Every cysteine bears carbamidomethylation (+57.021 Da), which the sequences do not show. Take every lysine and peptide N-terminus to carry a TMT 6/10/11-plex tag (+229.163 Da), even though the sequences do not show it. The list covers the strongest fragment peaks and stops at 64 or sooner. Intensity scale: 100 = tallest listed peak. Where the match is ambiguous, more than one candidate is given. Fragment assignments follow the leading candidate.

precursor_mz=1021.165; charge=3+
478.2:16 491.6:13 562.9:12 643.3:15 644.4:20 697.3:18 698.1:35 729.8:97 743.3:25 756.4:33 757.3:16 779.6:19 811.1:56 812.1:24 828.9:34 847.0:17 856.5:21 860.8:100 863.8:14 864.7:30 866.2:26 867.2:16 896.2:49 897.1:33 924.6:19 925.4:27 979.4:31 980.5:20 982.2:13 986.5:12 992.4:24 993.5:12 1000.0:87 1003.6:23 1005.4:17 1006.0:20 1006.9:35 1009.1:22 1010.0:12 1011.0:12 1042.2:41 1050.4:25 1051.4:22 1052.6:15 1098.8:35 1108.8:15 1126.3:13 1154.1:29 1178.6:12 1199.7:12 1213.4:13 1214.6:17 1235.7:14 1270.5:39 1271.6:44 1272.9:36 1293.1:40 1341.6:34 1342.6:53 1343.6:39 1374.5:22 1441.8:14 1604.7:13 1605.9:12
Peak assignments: 478.2: y4, 866.2: y7, 979.4: y8, 1050.4: y9, 1213.4: y10, 1270.5: y11, 1341.6: y12, 643.3: b4, 756.4: b5, 491.6: b7²⁺, 562.9: b9²⁺, 1342.6: b11, 729.8: b12²⁺, 811.1: b13²⁺, 860.8: b14²⁺, 896.2: b15²⁺, 924.6: b16²⁺, 1006.0: b17²⁺, 757.3: b5 M+1, 867.2: y7 M+1, 980.5: y8 M+1, 1343.6: b11 M+1
Shortlist:
- RGEAIPEAAAM[Oxidation]DYVAGYALCLDMTAR isolated at M+1: possible
- R[Deamidated]GEAIPEAAAM[Oxidation]DYVAGYALCLDMTAR: unlikely
The extra dalton could be deamidation or an isotope peak.
Observed mass: 3060.473 Da (M+1 peak)

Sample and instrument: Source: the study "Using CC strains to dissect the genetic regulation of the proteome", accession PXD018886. The sample material stems from Mus musculus. The sample: material: liver; strain: Collaborative Cross inbred strains (mixed); mixed: 10 Collaborative Cross mice of both sexes plus pooled reference channel. Digestion enzyme: trypsin. Fragmentation was carried out by CID, with Orbitrap Fusion Lumos as the instrument. Fragments were measured at unit resolution, so match them within 0.5 m/z.